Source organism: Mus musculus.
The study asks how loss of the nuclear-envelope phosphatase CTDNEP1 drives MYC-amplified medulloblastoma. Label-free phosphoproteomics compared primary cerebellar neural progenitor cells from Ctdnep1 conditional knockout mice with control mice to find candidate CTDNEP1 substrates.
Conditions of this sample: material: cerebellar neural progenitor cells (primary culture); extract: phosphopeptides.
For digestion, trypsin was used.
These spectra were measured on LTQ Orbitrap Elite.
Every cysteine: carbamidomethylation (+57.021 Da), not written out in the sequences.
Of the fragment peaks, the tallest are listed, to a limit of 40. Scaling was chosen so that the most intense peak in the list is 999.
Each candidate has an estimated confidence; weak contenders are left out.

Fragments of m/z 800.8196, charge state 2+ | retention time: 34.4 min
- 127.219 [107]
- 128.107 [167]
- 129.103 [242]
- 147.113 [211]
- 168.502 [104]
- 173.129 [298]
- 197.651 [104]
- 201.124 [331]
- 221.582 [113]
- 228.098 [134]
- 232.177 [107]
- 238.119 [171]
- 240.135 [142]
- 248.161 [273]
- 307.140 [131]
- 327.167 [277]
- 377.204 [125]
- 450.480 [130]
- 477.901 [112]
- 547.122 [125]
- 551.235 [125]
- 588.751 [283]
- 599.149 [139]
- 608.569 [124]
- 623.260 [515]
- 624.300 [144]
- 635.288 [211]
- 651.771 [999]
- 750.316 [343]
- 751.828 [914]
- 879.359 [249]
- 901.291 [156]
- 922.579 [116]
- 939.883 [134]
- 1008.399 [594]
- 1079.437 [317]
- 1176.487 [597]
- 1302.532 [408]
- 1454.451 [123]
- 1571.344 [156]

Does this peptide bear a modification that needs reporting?
Yes, the following: phosphorylation on S4.

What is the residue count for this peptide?
14 amino acid residues.

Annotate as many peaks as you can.
y1-18 = 129.10, y1 = 147.11, a2 = 173.13, b2 = 201.12, b3-18 = 240.14, y2 = 248.16, b4-98 = 327.17, y3 = 377.20, y10^2+ = 588.75, y11-98^2+ = 623.26, b7-98 = 624.30, y5 = 635.29, y12-98^2+ = 651.77, y6 = 750.32, prec-98^2+ = 751.83, y7 = 879.36, y8 = 1008.40, y9 = 1079.44, y10 = 1176.49, y12-98 = 1302.53

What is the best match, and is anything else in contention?
VTGS[Phospho]PAEEDEEETK
Match confidence: 99%

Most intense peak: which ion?
Identity of m/z 651.771: y12-98^2+ - the last 12 residues (GSPAEEDEEETK), charge 2+ after loss of phosphoric acid.

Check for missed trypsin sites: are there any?
Missed cleavages: none.